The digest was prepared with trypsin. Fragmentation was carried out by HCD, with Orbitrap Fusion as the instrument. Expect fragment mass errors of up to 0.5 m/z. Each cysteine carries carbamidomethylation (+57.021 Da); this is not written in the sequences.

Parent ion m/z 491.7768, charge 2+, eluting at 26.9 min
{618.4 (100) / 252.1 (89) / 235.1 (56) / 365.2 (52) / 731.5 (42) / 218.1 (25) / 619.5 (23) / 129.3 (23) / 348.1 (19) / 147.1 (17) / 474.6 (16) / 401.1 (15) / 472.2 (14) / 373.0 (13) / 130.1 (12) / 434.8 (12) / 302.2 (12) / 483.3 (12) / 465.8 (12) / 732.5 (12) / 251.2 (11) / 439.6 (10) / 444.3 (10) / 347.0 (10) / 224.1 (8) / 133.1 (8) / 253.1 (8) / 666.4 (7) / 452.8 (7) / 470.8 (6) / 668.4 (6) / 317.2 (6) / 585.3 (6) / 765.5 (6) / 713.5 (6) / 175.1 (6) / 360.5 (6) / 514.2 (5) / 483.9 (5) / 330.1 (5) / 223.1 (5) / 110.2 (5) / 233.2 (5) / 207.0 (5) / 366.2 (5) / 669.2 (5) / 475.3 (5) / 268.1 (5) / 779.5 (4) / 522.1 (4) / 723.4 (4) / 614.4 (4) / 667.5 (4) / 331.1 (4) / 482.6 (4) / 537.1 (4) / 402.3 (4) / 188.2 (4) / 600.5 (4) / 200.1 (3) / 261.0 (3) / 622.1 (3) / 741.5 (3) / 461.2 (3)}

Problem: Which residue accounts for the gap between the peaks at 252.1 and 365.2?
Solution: Gap 113.1: leucine or isoleucine (L/I), residue mass 113.1.

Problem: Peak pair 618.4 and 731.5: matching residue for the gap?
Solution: Here the gap is 113.1, a match for leucine or isoleucine (L/I) with its residue mass of 113.1.

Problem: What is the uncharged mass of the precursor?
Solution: 981.539 Da, obtained as 2 × (m/z − 1.00728).

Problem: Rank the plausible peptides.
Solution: NHLPGFVAK
Chance of being right: 99%

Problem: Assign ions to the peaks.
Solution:
147.1: y1
200.1: y2-H2O
218.1: y2
224.1: a2
235.1: b2-NH3
252.1: b2
317.2: y3
348.1: b3-NH3
365.2: b3
434.8: y8++
618.4: y6
619.5: y6 M+1
666.4: b6
731.5: y7
732.5: y7 M+1
765.5: b7

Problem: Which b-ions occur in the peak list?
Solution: b2, b3, b6 and b7.

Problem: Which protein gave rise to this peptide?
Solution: Glutathione-dependent peroxiredoxin (BK022_06825, A0A1S1P7G3), residues 52 to 60; it is shared, with other genes numbering 1.

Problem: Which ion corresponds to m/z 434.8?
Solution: mz=434.8; ion=y8++; description=the last 8 residues (HLPGFVAK), charge 2+